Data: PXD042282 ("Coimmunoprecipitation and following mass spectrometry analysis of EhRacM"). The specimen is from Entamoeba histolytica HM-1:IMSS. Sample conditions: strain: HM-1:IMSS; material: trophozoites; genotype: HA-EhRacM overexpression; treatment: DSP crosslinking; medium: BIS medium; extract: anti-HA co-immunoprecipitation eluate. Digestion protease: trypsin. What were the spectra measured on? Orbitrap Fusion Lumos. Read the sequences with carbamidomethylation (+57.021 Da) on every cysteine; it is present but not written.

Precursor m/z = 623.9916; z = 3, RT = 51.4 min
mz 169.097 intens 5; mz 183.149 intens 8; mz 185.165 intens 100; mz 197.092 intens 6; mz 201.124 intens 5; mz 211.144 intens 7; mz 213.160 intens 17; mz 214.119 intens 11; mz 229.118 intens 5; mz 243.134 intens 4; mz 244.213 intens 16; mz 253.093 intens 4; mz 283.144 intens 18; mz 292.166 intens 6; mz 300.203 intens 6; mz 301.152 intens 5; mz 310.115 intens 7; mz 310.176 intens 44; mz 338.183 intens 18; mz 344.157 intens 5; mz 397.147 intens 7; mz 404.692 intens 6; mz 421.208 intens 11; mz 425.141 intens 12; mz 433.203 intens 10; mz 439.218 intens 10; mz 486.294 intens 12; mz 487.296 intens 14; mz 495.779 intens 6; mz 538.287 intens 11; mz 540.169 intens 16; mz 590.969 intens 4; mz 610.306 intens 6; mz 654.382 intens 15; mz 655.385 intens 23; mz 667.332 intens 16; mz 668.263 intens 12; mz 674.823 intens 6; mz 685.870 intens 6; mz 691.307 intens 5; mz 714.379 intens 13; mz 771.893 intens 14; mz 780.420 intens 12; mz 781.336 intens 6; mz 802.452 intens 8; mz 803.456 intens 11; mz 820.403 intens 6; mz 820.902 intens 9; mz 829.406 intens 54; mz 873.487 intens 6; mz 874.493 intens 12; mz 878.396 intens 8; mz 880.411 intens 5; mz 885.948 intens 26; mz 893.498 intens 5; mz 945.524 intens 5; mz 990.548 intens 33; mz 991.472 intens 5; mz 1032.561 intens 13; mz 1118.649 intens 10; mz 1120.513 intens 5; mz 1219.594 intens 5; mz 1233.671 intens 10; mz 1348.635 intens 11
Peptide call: VIDDGHDKPLIEVEYK, very high
Molecular formula: C84H132N20O28 | Calculated mass: 1868.9520 Da | Matched intensity: 60% | Bonds covered: 14 of 15 | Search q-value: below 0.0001 | Protein match: Heat shock protein 70, putative (EHI_052860, C4M3S5) | Protein positions: 96-111 | Measured neutral mass: 1868.953 Da | Residues the ladder does not order: Y15-K16
Fragment annotation: 183.15 int PL-CO; 185.17 a2; 201.12 int ID-CO; 211.14 int PL; 213.16 b2; 229.12 int ID; 243.13 int IE; 253.09 int HD; 292.17 y2-H2O; 310.12 int DGH; 310.18 y2; 421.21 y3-H2O; 425.14 int DDGH; 439.22 y3; 495.78 y8++; 538.29 y4; 590.97 y15+++; 667.33 y5; 685.87 y11++; 714.38 y12++; 771.89 y13++; 780.42 y6; 820.40 y14-H2O++; 820.90 y14-H2O++ 13C; 829.41 y14++; 880.41 b8; 885.95 y15++; 893.50 y7; 990.55 y8; 1118.65 y9; 1233.67 y10